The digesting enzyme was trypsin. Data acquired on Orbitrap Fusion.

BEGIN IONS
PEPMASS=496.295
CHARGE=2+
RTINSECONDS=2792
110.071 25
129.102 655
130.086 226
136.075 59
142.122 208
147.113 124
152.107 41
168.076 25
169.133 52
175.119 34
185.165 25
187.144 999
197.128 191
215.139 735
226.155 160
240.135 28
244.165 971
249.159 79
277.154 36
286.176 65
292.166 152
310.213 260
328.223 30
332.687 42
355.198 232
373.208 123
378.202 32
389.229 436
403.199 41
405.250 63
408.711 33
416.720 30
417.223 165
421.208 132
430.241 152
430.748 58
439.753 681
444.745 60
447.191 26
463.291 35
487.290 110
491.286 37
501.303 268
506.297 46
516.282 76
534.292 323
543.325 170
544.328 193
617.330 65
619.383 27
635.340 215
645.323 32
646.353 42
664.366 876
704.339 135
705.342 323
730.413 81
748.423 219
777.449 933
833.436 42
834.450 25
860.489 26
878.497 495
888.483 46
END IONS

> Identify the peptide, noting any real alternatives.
{"ITIYKEPK": 0.99}

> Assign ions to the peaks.
129.102 → y(1)-H2O
130.086 → y(1)-NH3
136.075 → Imm-Y
147.113 → y(1)
187.144 → a(2)
197.128 → b(2)-H2O
215.139 → b(2)
226.155 → y(2)-H2O
244.165 → y(2)
249.159 → IY-CO internal
277.154 → IY internal
292.166 → YK internal
310.213 → b(3)-H2O
328.223 → b(3)
332.687 → y(5)(2+)
355.198 → y(3)-H2O
373.208 → y(3)
378.202 → TIY internal
389.229 → y(6)(2+)
403.199 → YKE-H2O internal
405.250 → IYK internal
421.208 → YKE internal
430.748 → y(7)-H2O(2+)
439.753 → y(7)(2+)
463.291 → a(4)
487.290 → precursor-H2O(2+)
491.286 → b(4)
501.303 → y(4)
506.297 → TIYK internal
534.292 → IYKE internal
619.383 → b(5)
646.353 → y(5)-H2O
664.366 → y(5)
730.413 → b(6)-H2O
748.423 → b(6)
777.449 → y(6)
860.489 → y(7)-H2O
878.497 → y(7)